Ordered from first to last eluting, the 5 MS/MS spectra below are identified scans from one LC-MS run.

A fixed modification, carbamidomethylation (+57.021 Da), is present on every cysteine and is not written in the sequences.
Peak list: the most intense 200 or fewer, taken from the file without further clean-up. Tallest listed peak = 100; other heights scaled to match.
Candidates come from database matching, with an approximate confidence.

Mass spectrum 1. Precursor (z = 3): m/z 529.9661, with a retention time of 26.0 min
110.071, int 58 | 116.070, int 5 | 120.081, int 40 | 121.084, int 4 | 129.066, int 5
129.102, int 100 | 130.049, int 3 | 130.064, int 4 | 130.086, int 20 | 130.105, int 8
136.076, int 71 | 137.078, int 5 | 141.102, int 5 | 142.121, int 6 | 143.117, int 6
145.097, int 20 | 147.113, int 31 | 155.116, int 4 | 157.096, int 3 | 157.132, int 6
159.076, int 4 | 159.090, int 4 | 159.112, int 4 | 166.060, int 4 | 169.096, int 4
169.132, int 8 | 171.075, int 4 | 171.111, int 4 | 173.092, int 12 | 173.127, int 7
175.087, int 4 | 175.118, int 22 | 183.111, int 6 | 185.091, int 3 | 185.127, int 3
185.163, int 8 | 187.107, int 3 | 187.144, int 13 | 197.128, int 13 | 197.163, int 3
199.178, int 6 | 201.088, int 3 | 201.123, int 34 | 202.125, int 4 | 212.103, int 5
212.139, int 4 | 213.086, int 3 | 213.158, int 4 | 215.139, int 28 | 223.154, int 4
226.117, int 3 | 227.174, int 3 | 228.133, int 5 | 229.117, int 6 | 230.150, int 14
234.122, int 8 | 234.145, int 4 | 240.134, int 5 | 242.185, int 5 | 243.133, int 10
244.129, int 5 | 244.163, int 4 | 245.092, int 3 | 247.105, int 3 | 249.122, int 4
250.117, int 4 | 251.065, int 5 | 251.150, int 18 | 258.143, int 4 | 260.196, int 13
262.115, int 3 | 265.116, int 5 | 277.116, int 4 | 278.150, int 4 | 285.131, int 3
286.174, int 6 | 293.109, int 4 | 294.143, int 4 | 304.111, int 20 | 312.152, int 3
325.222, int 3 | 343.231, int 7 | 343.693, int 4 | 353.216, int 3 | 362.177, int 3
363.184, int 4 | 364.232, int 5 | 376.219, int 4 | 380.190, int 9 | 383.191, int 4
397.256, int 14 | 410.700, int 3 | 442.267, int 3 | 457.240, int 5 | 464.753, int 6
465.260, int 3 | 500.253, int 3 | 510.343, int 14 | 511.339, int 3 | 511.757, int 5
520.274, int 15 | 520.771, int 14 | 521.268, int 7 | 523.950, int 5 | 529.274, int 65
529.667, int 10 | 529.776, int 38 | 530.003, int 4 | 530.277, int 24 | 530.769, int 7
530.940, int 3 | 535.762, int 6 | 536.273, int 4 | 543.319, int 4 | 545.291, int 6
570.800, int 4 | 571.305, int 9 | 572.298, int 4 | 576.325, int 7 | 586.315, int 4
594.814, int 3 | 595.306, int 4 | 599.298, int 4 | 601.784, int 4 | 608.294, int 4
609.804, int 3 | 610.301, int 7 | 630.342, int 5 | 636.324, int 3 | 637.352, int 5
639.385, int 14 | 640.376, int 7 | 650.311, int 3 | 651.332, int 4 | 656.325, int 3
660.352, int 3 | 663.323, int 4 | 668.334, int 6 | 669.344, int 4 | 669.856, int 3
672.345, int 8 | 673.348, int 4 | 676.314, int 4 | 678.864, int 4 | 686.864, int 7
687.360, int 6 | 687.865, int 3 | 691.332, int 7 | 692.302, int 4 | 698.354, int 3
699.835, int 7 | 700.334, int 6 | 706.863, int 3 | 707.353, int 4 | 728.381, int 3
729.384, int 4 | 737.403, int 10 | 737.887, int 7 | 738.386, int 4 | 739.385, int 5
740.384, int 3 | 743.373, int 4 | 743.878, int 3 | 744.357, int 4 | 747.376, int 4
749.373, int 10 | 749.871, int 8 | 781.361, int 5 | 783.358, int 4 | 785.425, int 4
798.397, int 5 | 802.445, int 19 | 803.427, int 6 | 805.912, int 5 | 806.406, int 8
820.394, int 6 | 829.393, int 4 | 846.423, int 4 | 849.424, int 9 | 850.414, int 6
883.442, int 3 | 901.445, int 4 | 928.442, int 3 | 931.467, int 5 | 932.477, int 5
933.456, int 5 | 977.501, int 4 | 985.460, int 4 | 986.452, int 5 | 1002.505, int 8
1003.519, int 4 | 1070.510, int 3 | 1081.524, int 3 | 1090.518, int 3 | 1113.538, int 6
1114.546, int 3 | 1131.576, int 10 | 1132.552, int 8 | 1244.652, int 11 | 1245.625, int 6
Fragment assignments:
  129.102 y1-H2O
  136.076 immonium Y
  110.071 immonium H
  147.113 y1
  215.139 b2
  130.086 y1-NH3
  802.445 y6
  397.256 y3
  639.385 y5
  510.343 y4
  197.128 b2-H2O
  260.196 y2
  187.144 a2
  1244.652 y10
  1131.576 y9
  737.403 y12 2+
  380.190 int EIH
  343.231 b3
  686.864 y11 2+
  1113.538 y9-H2O
  687.360 y11 2+ 13C
  137.078 immonium Y 13C
  931.467 b8-NH3
  457.240 y7-H2O 2+
  523.950 precursor-NH3 3+
  242.185 y2-H2O
  364.232 int IHI
  932.477 b8-NH3 13C
  325.222 b3-H2O
  442.267 int KIEA
  687.865 y11 2+ 13C2
  1114.546 y9-H2O 13C
Sequence: ITKIEAEYEIHIK selected as M+1
Confidence in the match: 0.99
Chemical formula: C73H119N17O22
Monoisotopic mass: 1585.8716 Da
Share of listed intensity explained: 33%
From protein: Uncharacterized protein (pdam_00001018, A0A3M6T619)
Position in protein: 2493-2505

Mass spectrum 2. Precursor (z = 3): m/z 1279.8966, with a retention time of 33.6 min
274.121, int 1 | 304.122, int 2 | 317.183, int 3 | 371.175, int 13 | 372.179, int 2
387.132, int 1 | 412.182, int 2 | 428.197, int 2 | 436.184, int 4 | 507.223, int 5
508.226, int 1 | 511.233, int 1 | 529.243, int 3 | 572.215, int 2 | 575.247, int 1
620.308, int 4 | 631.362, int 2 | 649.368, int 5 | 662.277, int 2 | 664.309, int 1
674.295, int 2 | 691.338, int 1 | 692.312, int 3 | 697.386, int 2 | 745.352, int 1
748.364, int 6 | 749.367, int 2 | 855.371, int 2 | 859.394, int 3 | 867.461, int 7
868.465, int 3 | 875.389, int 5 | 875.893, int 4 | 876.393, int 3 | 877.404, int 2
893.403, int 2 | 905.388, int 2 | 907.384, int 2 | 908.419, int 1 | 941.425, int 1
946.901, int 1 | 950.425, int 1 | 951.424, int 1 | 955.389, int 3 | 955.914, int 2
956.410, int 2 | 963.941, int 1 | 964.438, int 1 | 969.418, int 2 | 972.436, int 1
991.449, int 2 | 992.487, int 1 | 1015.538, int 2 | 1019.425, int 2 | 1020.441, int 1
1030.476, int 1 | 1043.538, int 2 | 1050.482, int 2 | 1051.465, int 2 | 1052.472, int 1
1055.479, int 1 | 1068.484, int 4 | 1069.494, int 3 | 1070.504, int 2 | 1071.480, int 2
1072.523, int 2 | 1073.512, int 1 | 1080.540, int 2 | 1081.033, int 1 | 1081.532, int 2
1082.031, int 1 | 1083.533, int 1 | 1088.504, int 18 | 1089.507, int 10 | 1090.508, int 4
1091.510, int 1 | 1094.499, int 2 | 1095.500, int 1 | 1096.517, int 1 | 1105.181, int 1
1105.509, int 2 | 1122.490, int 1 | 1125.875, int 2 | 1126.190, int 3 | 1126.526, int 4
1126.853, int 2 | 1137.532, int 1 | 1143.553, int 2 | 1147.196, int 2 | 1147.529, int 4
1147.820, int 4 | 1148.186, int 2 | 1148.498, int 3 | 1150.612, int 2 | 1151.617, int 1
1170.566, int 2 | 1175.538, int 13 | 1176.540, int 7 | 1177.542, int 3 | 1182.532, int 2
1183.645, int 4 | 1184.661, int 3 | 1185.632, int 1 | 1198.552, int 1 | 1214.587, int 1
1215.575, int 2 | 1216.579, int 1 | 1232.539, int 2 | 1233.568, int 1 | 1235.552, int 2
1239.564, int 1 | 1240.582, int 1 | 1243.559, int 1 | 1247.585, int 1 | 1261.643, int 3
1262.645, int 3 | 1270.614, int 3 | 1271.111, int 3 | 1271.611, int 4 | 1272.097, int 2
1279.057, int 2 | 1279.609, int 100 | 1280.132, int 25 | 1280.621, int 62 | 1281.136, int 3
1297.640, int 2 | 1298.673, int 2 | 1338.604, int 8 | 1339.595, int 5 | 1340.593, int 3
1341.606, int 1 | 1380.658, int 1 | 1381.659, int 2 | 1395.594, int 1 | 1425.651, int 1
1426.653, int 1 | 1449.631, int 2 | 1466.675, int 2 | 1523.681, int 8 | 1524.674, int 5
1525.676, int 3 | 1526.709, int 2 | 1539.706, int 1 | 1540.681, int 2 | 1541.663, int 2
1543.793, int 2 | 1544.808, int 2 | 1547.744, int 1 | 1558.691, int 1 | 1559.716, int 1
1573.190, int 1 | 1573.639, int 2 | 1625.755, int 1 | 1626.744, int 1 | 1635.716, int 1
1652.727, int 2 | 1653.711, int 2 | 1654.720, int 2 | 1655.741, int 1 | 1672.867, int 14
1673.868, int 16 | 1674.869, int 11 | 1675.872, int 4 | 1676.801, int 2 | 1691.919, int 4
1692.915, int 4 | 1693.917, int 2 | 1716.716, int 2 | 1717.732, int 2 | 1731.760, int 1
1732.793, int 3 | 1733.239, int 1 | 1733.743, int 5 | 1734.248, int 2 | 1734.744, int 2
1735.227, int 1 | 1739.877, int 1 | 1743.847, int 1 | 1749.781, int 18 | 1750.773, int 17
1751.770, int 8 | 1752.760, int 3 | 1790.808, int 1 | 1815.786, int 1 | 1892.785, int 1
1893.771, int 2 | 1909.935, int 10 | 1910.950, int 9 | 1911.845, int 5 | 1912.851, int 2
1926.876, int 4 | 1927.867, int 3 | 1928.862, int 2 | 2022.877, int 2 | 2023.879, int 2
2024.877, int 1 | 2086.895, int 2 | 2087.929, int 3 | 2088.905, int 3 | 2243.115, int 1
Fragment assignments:
  1088.504 y10
  1749.781 y16
  1750.773 y16 13C
  1175.538 y11
  371.175 b3
  1089.507 y10 13C
  1751.770 y16 13C2
  1338.604 y12
  1523.681 y14
  1176.540 y11 13C
  748.364 y7
  875.389 y16 2+
  507.223 y4
  1524.674 y14 13C
  1733.743 y30 2+ 13C
  436.184 y3
  620.308 y5
  875.893 y16 2+ 13C
  1090.508 y10 13C2
  1926.876 b16
  1068.484 b9
  1927.867 b16 13C
  876.393 y16 2+ 13C2
  1148.498 y20 2+
  1177.542 y11 13C2
  1069.494 b9 13C
  1525.676 y14 13C2
  692.312 b6
  529.243 b5
  859.394 y8-H2O
  1752.760 y16 13C3
  1734.248 y30 2+ 13C2
  1182.532 b10
  428.197 b4
  412.182 int PEGQ
  2086.895 b17
  749.367 y7 13C
  372.179 b3 13C
  1734.744 y30 2+ 13C3
  1540.681 b13
  1050.482 b9-H2O
  1928.862 b16 13C2
  1051.465 b9-NH3
  662.277 int PEGQYS
  855.371 b7
  2023.879 y18 13C
  991.449 y9
  1449.631 y13-NH3
  1070.504 b9 13C2
  2022.877 y18
  674.295 b6-H2O
  907.384 b15 2+
  1071.480 y10-NH3
  1466.675 y13
  969.418 b8
  1652.727 y15
  946.901 y17-NH3 2+
  1892.785 y17-NH3
  508.226 y4 13C
  511.233 b5-H2O
  963.941 b16 2+
  387.132 int CPE
  691.338 y6
  1425.651 b12
  2024.877 y18 13C2
  964.438 b16 2+ 13C
  1052.472 b9-NH3 13C
  664.309 a6
  1426.653 b12 13C
  1635.716 y15-NH3
  575.247 int PEGQY
  274.121 int CL
  1731.760 y16-H2O
  1733.239 y30 2+
  1091.510 y10 13C3
  1573.190 b27 2+
  941.425 a8
Sequence: CPIGTYYNVNKDDCLLCPEGQYSPNEGALACEK selected as M+2
Confidence in the match: 0.99
Chemical formula: C162H247N43O57S4
Monoisotopic mass: 3834.6634 Da
Share of listed intensity explained: 36%

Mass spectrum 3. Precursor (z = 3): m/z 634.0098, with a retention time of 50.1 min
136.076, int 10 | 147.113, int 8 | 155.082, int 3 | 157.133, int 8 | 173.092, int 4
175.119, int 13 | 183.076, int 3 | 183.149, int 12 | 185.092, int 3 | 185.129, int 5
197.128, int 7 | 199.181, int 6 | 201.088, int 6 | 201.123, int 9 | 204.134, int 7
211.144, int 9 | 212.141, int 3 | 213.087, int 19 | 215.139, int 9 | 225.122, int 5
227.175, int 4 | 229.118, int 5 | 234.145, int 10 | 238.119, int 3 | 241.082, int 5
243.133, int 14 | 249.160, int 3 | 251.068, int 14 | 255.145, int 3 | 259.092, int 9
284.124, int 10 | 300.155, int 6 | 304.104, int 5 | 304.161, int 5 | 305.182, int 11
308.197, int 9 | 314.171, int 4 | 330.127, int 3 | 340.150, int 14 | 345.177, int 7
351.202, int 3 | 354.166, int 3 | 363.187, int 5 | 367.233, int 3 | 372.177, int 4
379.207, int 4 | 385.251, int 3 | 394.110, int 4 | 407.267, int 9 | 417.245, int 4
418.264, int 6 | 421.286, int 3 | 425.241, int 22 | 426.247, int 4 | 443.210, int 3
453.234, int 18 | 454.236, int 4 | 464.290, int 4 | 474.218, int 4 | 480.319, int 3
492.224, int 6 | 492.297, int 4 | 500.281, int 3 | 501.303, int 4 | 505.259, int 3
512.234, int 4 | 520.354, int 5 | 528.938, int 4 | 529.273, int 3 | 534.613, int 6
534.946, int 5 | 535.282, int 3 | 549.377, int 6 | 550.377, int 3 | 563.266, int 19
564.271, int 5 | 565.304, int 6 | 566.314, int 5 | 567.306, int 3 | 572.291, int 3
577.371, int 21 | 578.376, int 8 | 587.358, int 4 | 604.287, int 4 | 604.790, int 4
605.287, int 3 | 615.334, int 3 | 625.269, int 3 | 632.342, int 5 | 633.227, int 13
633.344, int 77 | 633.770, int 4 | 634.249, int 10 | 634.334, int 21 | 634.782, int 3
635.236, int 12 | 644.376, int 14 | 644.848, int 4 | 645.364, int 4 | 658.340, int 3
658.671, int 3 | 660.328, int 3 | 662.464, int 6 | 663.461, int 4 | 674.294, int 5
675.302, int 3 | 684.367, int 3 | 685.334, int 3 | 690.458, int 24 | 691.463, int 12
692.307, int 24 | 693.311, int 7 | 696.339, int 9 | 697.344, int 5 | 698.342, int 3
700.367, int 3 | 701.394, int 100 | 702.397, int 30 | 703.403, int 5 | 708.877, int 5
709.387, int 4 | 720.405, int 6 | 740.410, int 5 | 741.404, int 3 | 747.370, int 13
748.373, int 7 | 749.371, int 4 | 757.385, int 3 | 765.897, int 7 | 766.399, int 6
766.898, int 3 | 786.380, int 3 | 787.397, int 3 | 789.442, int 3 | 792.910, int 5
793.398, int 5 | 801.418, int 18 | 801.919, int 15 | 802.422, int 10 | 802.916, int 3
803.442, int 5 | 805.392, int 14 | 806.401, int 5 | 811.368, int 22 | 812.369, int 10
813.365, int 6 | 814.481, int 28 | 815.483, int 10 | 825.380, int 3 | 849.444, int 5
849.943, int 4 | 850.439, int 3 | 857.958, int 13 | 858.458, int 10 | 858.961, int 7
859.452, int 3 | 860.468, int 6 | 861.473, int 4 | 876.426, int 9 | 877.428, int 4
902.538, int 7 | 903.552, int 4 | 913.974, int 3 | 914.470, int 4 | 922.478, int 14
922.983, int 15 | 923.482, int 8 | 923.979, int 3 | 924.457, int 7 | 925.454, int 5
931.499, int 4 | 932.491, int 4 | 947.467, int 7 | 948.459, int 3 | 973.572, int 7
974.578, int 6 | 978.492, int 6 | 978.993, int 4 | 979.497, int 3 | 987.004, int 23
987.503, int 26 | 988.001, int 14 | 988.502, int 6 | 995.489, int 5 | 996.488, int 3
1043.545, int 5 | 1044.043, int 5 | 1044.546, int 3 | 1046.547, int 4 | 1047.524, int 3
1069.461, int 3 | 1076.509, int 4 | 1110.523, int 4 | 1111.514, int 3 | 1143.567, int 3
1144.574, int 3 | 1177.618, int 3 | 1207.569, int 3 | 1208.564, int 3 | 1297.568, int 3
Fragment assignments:
  633.344 y6-CH4SO 13C
  690.458 b7
  811.368 y7
  577.371 b6
  747.370 y7-CH4SO
  691.463 b7 13C
  183.149 a2
  305.182 y3
  284.124 int PDA
  812.369 y7 13C
  308.197 b3
  211.144 b2
  696.339 y6
  407.267 int PPLV
  201.123 y4-NH3 2+
  147.113 y1
  578.376 b6 13C
  973.572 b10
  204.134 y2
  748.373 y7-CH4SO 13C
  924.457 y8
  902.538 b9
  565.304 y5
  549.377 a6
  974.578 b10 13C
  813.365 y7 13C2
  662.464 a7
  300.155 int DAL
  418.264 y4
  632.342 y6-CH4SO
  520.354 b5
  697.344 y6 13C
  925.454 y8 13C
  995.489 y9
  512.234 int PDALD
  604.790 y11 2+ 13C
  464.290 int PPLVG
  501.303 y5-CH4SO
  394.110 int DMM[Oxidation]
  749.371 y7-CH4SO 13C2
  604.287 y11 2+
  1110.523 y10
  1207.569 y11
  1144.574 y11-CH4SO 13C
  1143.567 y11-CH4SO
  480.319 int PLVGL
  550.377 a6 13C
  367.233 int PLVG
  698.342 y6 13C2
  1208.564 y11 13C
  996.488 y9 13C
  605.287 y11 2+ 13C2
  572.291 y11-CH4SO 2+
Sequence: LPPLVGLPDALDMM[Oxidation]LTGK selected as M+3
Confidence in the match: 0.90
Lower-ranked matches: LPPLVGLPDALDM[Oxidation]MLTGK selected as M+3 (prob. 0.05)
Chemical formula: C85H145N19O25S2
Monoisotopic mass: 1896.0100 Da
Share of listed intensity explained: 29%

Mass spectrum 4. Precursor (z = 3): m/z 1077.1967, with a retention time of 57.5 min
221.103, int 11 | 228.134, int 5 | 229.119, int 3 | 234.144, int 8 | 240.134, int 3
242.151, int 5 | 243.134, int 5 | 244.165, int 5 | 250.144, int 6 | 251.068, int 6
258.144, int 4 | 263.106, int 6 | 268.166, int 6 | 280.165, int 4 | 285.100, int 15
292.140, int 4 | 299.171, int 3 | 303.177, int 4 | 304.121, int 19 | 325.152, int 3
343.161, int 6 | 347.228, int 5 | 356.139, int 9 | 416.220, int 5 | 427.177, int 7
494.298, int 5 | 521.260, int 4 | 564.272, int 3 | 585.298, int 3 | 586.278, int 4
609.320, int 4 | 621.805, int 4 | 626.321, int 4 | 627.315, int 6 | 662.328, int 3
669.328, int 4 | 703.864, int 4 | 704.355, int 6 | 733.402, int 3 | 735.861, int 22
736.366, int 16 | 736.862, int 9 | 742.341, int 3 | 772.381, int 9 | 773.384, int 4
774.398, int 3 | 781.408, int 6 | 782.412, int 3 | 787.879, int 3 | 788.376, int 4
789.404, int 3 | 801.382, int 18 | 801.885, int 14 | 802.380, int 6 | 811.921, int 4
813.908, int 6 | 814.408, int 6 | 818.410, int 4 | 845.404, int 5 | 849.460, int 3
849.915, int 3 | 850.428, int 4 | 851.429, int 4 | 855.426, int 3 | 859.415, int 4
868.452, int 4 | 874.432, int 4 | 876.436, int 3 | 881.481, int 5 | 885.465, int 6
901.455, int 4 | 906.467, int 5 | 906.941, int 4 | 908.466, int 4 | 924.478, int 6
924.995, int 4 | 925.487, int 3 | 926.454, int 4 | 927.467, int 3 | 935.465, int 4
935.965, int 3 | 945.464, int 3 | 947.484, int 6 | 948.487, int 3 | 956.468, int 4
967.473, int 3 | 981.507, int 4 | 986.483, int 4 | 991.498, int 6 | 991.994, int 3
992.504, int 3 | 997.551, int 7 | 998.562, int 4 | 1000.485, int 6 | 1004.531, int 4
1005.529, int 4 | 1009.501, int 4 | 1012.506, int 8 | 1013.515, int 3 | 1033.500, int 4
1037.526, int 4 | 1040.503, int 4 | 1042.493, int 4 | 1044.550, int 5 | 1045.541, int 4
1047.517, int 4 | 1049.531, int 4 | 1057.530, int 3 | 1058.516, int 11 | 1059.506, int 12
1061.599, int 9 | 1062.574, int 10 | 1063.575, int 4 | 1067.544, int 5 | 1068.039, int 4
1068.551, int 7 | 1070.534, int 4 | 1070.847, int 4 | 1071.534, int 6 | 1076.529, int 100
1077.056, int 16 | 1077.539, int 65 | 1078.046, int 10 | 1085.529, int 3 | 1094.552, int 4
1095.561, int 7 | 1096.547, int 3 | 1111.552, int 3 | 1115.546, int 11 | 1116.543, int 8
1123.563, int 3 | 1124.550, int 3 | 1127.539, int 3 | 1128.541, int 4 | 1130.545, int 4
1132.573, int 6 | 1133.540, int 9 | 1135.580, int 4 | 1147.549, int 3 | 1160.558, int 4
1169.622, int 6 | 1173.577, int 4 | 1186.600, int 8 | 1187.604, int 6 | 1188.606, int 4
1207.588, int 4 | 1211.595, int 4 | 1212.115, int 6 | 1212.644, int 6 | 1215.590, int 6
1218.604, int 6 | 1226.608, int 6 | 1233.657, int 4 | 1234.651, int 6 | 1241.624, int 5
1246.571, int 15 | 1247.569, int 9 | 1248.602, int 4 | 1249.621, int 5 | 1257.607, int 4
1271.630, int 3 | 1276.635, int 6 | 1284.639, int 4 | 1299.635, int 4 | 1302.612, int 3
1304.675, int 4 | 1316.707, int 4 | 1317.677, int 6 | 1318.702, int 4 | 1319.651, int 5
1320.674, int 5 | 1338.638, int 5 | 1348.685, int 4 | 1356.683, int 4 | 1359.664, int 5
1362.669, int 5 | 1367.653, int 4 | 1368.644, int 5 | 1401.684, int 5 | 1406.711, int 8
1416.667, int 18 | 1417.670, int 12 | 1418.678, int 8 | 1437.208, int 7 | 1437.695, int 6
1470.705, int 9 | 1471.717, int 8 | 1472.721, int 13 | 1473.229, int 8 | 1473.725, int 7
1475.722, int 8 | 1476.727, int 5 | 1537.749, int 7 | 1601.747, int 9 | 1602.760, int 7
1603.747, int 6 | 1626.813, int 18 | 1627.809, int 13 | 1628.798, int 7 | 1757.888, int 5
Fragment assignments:
  1076.529 precursor 3+
  735.861 b14 2+
  801.382 b15 2+
  1416.667 y12
  1626.813 y14
  736.366 b14 2+ 13C
  285.100 b2
  1246.571 y10
  801.885 b15 2+ 13C
  1627.809 y14 13C
  1472.721 b14 13C2
  1417.670 y12 13C
  1115.546 y9
  221.103 b2-CH4SO
  1470.705 b14
  1247.569 y10 13C
  736.862 b14 2+ 13C2
  356.139 b3
  1601.747 b15
  772.381 y6
  1116.543 y9 13C
  1418.678 y12 13C2
  1406.711 b14-CH4SO
  1471.717 b14 13C
  234.144 y2
  1602.760 b15 13C
  427.177 b4
  1473.725 b14 13C3
  1537.749 b15-CH4SO
  814.408 y14 2+ 13C
  627.315 int PIGLMD
  1000.485 y8
  991.498 b19 2+
  268.166 int PIG
  802.380 b15 2+ 13C2
  885.465 y7
  781.408 b7-CH4SO
  813.908 y14 2+
  1319.651 y24 2+
  347.228 y3
  1338.638 b13-NH3
  845.404 b7
  494.298 y4
  1359.664 y11
  906.467 b17 2+
  1367.653 b25 2+
  773.384 y6 13C
  926.454 b18-NH3 2+
  609.320 y5
  868.452 y7-NH3
  1070.847 precursor-NH3 3+
  1070.534 precursor-H2O 3+
  621.805 b12 2+
  292.140 b3-CH4SO
  991.994 b19 2+ 13C
  992.504 b10-CH4SO
  782.412 b7-CH4SO 13C
  849.915 b16 2+
Sequence: M[Oxidation]HAAYVRPGGVSLDMPIGLMDDIYDFISK selected as M+2
Confidence in the match: 0.95
Chemical formula: C144H223N35O43S3
Monoisotopic mass: 3226.5501 Da
Share of listed intensity explained: 43%
From protein: Complex I-49kD (PMEA_00008405, A0AAU9WN29)
Position in protein: 225-253

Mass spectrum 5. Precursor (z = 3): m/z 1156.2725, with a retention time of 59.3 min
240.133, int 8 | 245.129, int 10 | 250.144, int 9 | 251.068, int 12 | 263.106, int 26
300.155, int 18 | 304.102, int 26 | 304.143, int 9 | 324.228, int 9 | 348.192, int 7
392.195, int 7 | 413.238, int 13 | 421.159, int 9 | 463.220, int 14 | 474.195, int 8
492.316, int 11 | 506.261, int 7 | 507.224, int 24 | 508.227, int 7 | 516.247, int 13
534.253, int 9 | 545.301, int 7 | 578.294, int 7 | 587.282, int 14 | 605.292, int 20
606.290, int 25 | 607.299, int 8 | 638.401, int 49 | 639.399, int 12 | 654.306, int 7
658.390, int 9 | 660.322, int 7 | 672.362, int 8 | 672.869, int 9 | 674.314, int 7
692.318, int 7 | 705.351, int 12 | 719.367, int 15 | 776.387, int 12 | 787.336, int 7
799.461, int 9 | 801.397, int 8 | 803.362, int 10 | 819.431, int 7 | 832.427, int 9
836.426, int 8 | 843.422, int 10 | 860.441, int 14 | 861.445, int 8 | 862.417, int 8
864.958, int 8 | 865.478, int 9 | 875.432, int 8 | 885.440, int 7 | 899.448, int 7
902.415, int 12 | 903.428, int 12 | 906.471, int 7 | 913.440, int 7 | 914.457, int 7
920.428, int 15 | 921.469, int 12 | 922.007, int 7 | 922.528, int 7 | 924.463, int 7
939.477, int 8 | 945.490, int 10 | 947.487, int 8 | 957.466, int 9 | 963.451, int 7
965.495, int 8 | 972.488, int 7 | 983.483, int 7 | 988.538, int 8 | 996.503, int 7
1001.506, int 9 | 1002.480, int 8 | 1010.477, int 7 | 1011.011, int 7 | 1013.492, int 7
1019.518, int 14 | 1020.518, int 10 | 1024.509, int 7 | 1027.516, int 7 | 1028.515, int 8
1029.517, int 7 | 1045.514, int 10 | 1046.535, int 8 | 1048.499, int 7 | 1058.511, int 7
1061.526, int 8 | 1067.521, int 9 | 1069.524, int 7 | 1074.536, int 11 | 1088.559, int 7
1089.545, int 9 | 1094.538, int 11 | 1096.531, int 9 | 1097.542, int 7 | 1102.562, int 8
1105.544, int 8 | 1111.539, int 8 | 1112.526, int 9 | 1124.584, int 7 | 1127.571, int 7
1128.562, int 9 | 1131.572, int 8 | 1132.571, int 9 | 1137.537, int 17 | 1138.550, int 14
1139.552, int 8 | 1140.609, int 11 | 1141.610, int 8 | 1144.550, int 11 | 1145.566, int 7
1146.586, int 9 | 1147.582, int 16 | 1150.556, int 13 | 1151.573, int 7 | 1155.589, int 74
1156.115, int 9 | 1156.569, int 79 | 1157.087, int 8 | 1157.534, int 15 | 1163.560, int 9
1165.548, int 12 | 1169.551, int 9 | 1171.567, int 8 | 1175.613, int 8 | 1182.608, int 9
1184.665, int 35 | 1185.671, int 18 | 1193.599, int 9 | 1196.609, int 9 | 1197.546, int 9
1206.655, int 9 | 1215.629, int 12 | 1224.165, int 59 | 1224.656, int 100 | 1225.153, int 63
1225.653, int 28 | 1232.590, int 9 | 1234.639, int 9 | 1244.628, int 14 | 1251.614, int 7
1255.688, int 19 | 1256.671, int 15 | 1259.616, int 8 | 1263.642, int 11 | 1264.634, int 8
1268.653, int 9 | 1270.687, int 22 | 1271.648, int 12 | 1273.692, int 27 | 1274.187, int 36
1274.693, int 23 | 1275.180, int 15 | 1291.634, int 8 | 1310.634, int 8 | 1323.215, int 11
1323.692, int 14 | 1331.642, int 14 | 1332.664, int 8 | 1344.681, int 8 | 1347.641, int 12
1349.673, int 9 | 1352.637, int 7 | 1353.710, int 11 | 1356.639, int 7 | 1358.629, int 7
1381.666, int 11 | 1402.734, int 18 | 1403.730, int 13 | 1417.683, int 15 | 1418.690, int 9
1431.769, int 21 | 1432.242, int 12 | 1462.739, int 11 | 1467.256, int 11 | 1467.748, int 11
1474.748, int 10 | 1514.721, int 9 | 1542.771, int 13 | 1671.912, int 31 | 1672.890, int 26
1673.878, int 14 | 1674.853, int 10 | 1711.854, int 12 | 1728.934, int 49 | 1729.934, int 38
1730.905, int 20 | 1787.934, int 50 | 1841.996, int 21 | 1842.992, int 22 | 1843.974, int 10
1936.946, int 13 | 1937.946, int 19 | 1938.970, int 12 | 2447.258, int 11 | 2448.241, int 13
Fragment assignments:
  1224.165 y23 2+
  1728.934 y17
  1729.934 y17 13C
  1274.187 y24 2+ 13C
  1184.665 y11
  1671.912 y16
  1273.692 y24 2+
  606.290 int PFFDV
  507.224 int PFFD
  1274.693 y24 2+ 13C2
  1842.992 y18 13C
  1841.996 y18
  605.292 b6
  1255.688 y12
  1185.671 y11 13C
  300.155 int LDA
  920.428 b9
  463.220 b4
  860.441 y8
  587.282 b6-H2O
  1019.518 b10
  2448.241 y23 13C
  516.247 b5-H2O
  1215.629 y23-NH3 2+
  902.415 b9-H2O
  2447.258 y23
  1263.642 b12
  1323.215 y25 2+
  843.422 y8-NH3
  1020.518 b10 13C
  803.362 b8-H2O
  1001.506 b10-H2O
  658.390 y6
  534.253 b5
  988.538 y9
  1175.613 y22 2+
  864.958 y17 2+
  607.299 int PFFDV 13C
  861.445 y8 13C
  348.192 b3
  674.314 b7-H2O
  508.227 int PFFD 13C
  692.318 b7
  545.301 y5
  392.195 int PFF
  506.261 a5
Sequence: SFLDAASEVVPFFDVLGPTAFAPVKSDINGNIK selected as M+1
Confidence in the match: 0.90
Chemical formula: C161H245N37O48
Monoisotopic mass: 3464.7868 Da
Share of listed intensity explained: 28%
From protein: Glycolipid transfer protein domain-containing protein (pdam_00009637, A0A3M6U0C3)
Position in protein: 24-56

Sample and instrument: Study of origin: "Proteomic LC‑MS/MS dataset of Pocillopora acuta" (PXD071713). The analysed material came from Pocillopora acuta. The study asks which coral proteins change at the onset of metamorphosis, from swimming planula to the metamorphosis-committed settler (stage 4). Pools of larvae from distinct brooding Pocillopora acuta parent colonies were sampled at both stages to consider maternal carry-over effects. Sample conditions: material: whole larvae (pool of 10); time: stage 4 settler. The protease used was trypsin. Fragmentation: HCD; instrument: Q Exactive HF.